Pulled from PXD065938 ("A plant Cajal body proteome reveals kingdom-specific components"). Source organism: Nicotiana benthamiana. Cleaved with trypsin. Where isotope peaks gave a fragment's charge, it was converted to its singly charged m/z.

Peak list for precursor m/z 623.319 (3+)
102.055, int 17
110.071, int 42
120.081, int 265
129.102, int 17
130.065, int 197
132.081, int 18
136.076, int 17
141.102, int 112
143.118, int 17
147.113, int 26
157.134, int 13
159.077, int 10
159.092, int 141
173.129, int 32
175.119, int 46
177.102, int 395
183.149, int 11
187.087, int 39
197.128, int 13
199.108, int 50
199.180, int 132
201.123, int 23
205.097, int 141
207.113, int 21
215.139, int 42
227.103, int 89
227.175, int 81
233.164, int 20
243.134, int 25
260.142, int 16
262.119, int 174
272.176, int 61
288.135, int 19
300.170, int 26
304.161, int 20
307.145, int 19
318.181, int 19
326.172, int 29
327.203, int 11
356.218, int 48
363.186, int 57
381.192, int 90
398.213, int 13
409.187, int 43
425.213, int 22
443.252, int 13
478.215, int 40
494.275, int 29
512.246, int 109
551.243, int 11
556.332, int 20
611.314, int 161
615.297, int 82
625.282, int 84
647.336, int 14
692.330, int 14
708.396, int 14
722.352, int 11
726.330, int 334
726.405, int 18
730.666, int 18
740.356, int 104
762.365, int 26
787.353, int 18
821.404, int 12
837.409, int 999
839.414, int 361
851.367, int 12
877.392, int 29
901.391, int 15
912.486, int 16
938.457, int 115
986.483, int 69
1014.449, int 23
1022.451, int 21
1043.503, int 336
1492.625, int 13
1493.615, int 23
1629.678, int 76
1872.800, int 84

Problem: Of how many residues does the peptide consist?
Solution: 16 residues long.

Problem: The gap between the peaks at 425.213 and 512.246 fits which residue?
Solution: The separation is 87.033, consistent with serine (S) at residue mass 87.032.

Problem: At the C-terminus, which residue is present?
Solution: R, that is, arginine.

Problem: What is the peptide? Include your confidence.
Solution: LLELSSTWTPEVSSYR (near certain)

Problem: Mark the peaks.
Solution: {"y1": 175.119, "y3": 425.213, "y4": 512.246, "y5": 611.314, "y6": 740.356, "y7": 837.409, "y8": 938.457, "b2": 227.175, "b3": 356.218, "b5": 556.332, "y6-18": 722.352, "b7-18": 726.405, "b8-18": 912.486, "a2": 199.180, "internal PEV": 326.172, "internal LELS": 443.252, "imm E": 102.055, "imm Y": 136.076, "imm W": 159.092}

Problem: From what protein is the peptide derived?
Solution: Coilin isoform X1 (LOC104236869, A0A1U7XEA1, Nicotiana sylvestris), residues 632 to 647 (other genes whose proteins hold it: 4).

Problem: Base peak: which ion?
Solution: For m/z 837.409, the assignment is y7: the last 7 residues (PEVSSYR), charge 1+.